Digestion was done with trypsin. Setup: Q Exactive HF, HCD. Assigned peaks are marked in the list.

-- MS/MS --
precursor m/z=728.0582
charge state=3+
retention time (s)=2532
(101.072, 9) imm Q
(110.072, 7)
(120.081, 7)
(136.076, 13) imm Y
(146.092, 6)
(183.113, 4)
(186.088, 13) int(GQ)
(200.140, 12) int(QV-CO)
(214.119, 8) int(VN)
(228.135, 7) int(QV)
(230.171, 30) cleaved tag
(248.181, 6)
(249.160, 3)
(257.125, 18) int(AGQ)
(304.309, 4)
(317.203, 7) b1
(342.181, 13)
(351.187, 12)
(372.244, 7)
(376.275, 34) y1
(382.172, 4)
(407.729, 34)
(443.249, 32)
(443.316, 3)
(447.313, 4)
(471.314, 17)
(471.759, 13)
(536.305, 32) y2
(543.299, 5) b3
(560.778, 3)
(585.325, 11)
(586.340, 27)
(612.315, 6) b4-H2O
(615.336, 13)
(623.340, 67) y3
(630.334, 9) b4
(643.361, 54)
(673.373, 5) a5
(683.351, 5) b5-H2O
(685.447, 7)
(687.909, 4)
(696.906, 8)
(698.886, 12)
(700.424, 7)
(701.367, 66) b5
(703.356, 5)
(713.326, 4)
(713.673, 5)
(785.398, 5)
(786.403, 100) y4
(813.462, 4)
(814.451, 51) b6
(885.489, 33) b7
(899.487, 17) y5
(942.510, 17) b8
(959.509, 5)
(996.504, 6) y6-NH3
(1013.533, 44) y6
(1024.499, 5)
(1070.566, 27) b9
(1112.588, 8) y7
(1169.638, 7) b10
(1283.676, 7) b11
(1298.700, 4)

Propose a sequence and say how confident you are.
[+229.1629]-SPESALAGQVNIYSC[+57.0215]K[+229.1629]
Est. probability: 99%

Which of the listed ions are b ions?
b1, b3, b4, b5, b6, b7, b8, b9, b10 and b11.

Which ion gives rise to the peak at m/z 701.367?
You are looking at b5 at m/z 701.367, which corresponds to the first 5 residues (SPESA), charge 1+.

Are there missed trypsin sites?
No site was missed.

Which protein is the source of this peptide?
Laminin subunit alpha 3 (Lama3, A0A1B0GWM3), residues 977 to 992.